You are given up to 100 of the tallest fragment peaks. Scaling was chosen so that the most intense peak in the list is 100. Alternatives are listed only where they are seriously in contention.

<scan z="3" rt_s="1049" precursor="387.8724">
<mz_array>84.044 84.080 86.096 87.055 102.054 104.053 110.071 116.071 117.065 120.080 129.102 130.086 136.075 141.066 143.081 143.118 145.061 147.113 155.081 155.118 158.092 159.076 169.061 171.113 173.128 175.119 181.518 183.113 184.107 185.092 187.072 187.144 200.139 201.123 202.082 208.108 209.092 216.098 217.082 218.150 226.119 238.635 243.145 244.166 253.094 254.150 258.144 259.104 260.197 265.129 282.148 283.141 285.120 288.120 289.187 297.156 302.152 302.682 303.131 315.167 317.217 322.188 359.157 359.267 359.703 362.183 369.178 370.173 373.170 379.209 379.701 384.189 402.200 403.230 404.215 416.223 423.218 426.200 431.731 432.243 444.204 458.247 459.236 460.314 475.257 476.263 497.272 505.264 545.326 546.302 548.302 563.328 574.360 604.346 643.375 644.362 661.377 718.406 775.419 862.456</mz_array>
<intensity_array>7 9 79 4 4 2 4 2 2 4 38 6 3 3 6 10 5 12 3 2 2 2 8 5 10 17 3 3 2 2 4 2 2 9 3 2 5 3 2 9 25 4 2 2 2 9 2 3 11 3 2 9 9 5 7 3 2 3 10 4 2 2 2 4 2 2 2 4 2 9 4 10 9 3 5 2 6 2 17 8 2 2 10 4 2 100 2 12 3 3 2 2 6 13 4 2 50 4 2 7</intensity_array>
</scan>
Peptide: EGISGNKPGFR (very strong)
Mods: none
Calculated mass: 1160.5938 Da
Mass error: +1.3 ppm
Share of listed intensity explained: 51%
Cleavages seen: 9 of 10
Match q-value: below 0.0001
Neutral mass: 1160.595 Da
Stretches of unproven order: E1-G2
Ion assignments:
175.119,y1
322.188,y2
379.209,y3
476.263,y4
238.635,y4^2+
302.682,y5^2+
718.406,y6
359.703,y6^2+
775.419,y7
862.456,y8
431.731,y8^2+
187.072,b2
444.204,b5
158.092,y1-NH3
362.183,y3-NH3
459.236,y4-NH3
379.701,y7-NH3^2+
423.218,y8-NH3^2+
169.061,b2-H2O
282.148,b3-H2O
369.178,b4-H2O
426.200,b5-H2O
102.054,a1
159.076,a2
117.065,internal-SG-CO
143.118,internal-GI-CO
145.061,internal-SG
155.081,internal-PG
171.113,internal-GI
173.128,internal-IS-CO
183.113,internal-IS-H2O
201.123,internal-IS
243.145,internal-NK
258.144,internal-GIS
259.104,internal-SGN
302.152,internal-PGF
315.167,internal-GISG
84.044,immonium E-H2O
84.080,immonium K-NH3
86.096,immonium L/I
87.055,immonium N
120.080,immonium F

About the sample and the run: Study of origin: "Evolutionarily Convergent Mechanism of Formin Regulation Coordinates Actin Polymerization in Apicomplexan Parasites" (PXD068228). Species: Toxoplasma gondii ME49. Sample details: strain: ME49; extract: in-gel tryptic digest. The proteins were cleaved with trypsin. The mass spectrometer used for acquisition was Orbitrap Eclipse.